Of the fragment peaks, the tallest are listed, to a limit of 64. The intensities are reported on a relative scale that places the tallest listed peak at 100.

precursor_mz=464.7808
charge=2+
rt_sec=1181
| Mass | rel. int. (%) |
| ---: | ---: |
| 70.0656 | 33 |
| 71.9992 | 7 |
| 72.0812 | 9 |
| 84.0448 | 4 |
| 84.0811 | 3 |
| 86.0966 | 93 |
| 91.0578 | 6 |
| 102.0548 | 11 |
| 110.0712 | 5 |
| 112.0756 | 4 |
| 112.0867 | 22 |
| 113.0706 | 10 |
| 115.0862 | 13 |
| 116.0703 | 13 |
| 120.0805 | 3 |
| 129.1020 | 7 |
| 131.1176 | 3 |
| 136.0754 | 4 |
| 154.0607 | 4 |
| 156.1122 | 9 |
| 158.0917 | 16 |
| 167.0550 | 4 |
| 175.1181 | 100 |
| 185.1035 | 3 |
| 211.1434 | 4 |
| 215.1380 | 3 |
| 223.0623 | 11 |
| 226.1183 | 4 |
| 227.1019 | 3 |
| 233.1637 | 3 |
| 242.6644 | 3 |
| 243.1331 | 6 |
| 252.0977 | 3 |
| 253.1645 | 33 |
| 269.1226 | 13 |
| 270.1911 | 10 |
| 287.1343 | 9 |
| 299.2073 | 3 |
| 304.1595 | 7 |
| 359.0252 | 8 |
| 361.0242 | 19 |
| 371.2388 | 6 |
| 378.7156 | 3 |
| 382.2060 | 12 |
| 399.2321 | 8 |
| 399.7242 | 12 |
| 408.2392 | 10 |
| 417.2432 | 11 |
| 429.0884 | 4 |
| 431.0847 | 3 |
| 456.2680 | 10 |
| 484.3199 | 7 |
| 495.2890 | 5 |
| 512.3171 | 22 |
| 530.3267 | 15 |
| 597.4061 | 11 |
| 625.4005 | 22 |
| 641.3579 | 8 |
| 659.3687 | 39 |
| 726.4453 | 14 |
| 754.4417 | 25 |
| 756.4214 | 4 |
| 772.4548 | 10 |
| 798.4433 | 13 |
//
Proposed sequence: LREIIER [strong, 90%]
Modifications: none
Cleavages seen: 6 of 6
Neutral mass: 927.547 Da
Residues the ladder does not order: none
Peak labels: 84.0448: immonium E-H2O, 86.0966: immonium L/I, 102.0548: immonium E, 112.0867: immonium R-NH3, 158.0917: y1-NH3, 175.1181: y1, 215.1380: int(EI-CO), 243.1331: int(EI), 253.1645: b2-NH3, 270.1911: b2, 287.1343: y2-NH3, 304.1595: y2, 371.2388: a3, 382.2060: b3-NH3, 399.2321: b3, 399.7242: y6-NH3(2+), 408.2392: y6(2+), 417.2432: y3, 456.2680: prec-NH3(2+), 484.3199: a4, 495.2890: b4-NH3, 512.3171: b4, 530.3267: y4, 597.4061: a5, 625.4005: b5, 641.3579: y5-H2O, 659.3687: y5, 726.4453: a6, 754.4417: b6, 798.4433: y6-NH3

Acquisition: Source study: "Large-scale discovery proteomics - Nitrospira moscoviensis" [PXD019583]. The sample analysed here came from Nitrospira moscoviensis. Conditions of this sample: run type: fraction series; strain: M-1; genome: NZ_CP011801.1; material: cells; medium: NOB mineral salts medium with nitrite; setting: membrane bioreactor, steady state; extract: soluble protein fraction, high pH reversed-phase fractionated; fraction: high pH fraction 3. Digestion of the proteins employed trypsin. The peptides were measured on Q Exactive.